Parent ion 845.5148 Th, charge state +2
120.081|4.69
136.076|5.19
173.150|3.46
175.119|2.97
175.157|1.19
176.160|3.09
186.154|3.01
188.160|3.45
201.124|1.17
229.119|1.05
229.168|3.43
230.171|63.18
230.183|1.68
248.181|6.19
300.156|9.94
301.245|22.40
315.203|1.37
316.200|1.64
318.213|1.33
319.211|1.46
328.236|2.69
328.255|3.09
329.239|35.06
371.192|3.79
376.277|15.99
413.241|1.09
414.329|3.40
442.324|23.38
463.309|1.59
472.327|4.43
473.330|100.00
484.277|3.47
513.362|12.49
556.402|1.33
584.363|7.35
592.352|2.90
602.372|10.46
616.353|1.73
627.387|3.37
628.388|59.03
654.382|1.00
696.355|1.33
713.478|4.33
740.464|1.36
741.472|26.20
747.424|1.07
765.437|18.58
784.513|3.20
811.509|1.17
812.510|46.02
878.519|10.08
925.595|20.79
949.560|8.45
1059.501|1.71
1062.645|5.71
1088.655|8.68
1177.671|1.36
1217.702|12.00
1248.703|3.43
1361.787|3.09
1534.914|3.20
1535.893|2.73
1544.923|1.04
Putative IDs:
#1 (tmt)-VLADLAIYEPK(tmt) (firm, 99%)
Mods: a TMT 6/10/11-plex tag on the N-terminus and a TMT 6/10/11-plex tag on K11 | Formula: C74[13C]8H134N14[15N]2O21 | Calculated mass: 1689.0119 Da | Mass error: +1.9 ppm | Explained intensity: 88% | Cleavages seen: 10 of 10 | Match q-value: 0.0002 | Protein match: Large ribosomal subunit protein bL20m (MRPL20, Q9BYC9)
Fragment matches: 136.08 Y immonium; 201.12 DL-CO internal; 229.12 DL internal; 230.17 tag ion; 300.16 LAD internal; 301.25 a(1); 329.24 b(1); 371.19 ADLA internal; 376.28 y(1); 413.24 LADL internal; 414.33 a(2); 442.32 b(2); 473.33 y(2); 513.36 b(3); 584.36 y(3)-H2O; 602.37 y(3); 628.39 b(4); 713.48 a(5); 741.47 b(5); 747.42 y(4)-H2O; 765.44 y(4); 784.51 a(6); 812.51 b(6); 878.52 y(5); 925.60 b(7); 949.56 y(6); 1062.65 y(7); 1088.66 b(8); 1177.67 y(8); 1217.70 b(9); 1248.70 y(9); 1361.79 y(10)

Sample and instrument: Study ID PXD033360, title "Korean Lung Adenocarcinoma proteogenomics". Sample source (organism): Homo sapiens. The protein sample was treated with trypsin for digestion. The instrument in this experiment was Q Exactive; ions were fragmented by HCD.